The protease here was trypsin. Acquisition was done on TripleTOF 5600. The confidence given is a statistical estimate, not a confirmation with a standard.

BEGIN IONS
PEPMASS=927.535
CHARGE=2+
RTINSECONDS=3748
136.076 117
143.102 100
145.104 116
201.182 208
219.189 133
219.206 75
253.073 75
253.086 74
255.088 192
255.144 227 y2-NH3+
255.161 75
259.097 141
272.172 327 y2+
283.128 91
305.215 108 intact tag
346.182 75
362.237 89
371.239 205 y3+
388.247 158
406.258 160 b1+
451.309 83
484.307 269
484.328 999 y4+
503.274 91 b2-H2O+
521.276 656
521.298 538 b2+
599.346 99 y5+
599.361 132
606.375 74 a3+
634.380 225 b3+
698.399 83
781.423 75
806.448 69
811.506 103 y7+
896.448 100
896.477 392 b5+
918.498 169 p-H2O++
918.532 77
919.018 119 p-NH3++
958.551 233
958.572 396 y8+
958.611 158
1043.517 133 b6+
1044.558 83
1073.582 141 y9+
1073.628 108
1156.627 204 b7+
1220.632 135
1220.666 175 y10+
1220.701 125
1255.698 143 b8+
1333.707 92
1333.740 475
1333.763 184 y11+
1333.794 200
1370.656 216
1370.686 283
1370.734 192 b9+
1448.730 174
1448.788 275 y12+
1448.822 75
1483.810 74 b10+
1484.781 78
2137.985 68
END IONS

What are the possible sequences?
[iTRAQ8plex]-TDIFDFLVDIVPR 0.99

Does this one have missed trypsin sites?
Missed cleavages: none.

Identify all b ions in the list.
b1, b2, b3, b5, b6, b7, b8, b9 and b10.